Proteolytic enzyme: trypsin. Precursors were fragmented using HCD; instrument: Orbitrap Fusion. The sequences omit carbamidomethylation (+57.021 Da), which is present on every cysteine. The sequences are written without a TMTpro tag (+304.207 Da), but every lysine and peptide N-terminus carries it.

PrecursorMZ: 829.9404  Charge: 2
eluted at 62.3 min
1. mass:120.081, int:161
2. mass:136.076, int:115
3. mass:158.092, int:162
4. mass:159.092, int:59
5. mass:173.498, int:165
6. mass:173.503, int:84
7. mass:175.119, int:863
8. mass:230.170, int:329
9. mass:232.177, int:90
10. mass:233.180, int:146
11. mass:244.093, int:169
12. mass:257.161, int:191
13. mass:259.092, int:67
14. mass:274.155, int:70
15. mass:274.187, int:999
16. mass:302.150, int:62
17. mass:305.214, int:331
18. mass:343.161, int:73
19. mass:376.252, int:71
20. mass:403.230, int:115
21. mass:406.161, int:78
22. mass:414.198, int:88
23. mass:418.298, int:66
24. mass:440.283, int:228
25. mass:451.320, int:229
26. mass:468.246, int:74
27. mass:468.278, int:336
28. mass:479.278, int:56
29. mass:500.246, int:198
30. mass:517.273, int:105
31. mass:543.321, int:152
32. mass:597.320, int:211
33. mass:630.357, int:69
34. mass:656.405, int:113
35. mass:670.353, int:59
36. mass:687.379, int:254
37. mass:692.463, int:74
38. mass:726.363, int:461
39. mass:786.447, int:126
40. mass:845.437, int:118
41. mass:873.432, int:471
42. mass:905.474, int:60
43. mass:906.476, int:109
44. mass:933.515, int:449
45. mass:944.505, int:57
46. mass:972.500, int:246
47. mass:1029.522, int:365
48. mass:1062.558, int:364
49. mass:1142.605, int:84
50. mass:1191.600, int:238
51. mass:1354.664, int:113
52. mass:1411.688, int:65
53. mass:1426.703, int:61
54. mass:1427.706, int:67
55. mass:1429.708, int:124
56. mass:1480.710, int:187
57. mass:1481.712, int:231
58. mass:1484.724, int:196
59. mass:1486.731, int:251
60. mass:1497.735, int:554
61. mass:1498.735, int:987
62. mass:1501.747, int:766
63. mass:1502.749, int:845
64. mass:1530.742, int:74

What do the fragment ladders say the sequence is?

The precursor sits at m/z 829.9404 with charge 2+, so the neutral mass is 1657.866 Da.

y ladder from the C-terminus, baseline water + proton = 19.018:
y1 175.119: +156.101 = R
y2 274.187: +99.068 = V
y3 403.230: +129.043 = E
y4 517.273: +114.043 = N
y5 630.357: +113.084 = L/I
y6 687.379: +57.022 = G
y7 786.447: +99.068 = V
y8 933.515: +147.068 = F
y9 1062.558: +129.043 = E
y10 1191.600: +129.042 = E
Last y ion to whole peptide (MH+): 467.27 = Y with the terminal +304.21

Here is the b series, read from the N-terminus and starting from a proton (1.007):
b1 468.278: +467.271 = Y with the terminal +304.21
b2 597.320: +129.042 = E
b3 726.363: +129.043 = E
b4 873.432: +147.069 = F
b5 972.500: +99.068 = V
b6 1029.522: +57.022 = G
b7 1142.605: +113.083 = L/I

Answer: the peptide is YEEFVGLNEVR, with calculated mass 1657.864 Da. The steps do not tell L from I, so the letters chosen there are not shown by the ladders.

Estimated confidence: confident, 99%
Assigned peaks: 175.119 = y1; 274.187 = y2; 403.230 = y3; 517.273 = y4; 630.357 = y5; 687.379 = y6; 786.447 = y7; 933.515 = y8; 1062.558 = y9; 1191.600 = y10; 468.278 = b1; 597.320 = b2; 726.363 = b3; 873.432 = b4; 972.500 = b5; 1029.522 = b6; 1142.605 = b7; 158.092 = y1-NH3; 257.161 = y2-NH3; 500.246 = y4-NH3; 670.353 = y6-NH3; 440.283 = a1; 845.437 = a4; 944.505 = a5; 244.093 = NE internal; 259.092 = EE internal; 343.161 = NEV internal; 406.161 = EEF internal; 414.198 = GLNE internal; 120.081 = imm. F; 136.076 = imm. Y; 305.214 = cleaved tag